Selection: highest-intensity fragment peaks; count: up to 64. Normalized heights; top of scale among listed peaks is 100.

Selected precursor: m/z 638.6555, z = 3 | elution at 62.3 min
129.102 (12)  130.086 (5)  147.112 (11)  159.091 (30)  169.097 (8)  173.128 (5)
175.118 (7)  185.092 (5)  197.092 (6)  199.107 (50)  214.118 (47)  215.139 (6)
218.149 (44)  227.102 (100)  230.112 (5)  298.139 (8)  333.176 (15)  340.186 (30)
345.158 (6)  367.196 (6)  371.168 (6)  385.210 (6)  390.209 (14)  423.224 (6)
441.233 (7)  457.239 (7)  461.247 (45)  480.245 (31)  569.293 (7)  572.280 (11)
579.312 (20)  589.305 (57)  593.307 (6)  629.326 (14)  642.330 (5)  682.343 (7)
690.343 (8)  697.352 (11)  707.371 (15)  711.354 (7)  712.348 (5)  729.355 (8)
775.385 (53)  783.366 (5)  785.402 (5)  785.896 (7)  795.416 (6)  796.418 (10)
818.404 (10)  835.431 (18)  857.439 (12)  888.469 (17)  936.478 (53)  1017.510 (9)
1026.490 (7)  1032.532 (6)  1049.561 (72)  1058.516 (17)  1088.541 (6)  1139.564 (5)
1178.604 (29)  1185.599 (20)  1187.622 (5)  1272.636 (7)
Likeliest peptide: VNMPSLSPAELWQATNR (prob. 99%)
Modified residues: none; Explained intensity: 36%; Bond coverage: 12 of 16; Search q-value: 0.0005; Measured neutral mass: 1912.945 Da
Explained peaks:
- immonium W, 159.091
- y1, 175.118
- b2-NH3, 197.092
- b2, 214.118
- int. PAE, 298.139
- b3, 345.158
- int. PSLS, 385.210
- y3, 390.209
- y4, 461.247
- y5-NH3, 572.280
- y5, 589.305
- y10²⁺, 593.307
- b6, 642.330
- b7-H2O, 711.354
- b7, 729.355
- y6, 775.385
- y14²⁺, 785.402
- y7, 888.469
- y8, 1017.510
- b10, 1026.490
- y9, 1088.541
- b11, 1139.564
- y10, 1185.599
- y11, 1272.636

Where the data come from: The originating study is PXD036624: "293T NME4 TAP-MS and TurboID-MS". Sample origin: Homo sapiens. Recorded for this sample: strain: HEK293T; material: cells; treatment: bait: NME4. The proteins had been digested by trypsin. Fragmentation by HCD; spectra measured on Q Exactive HF.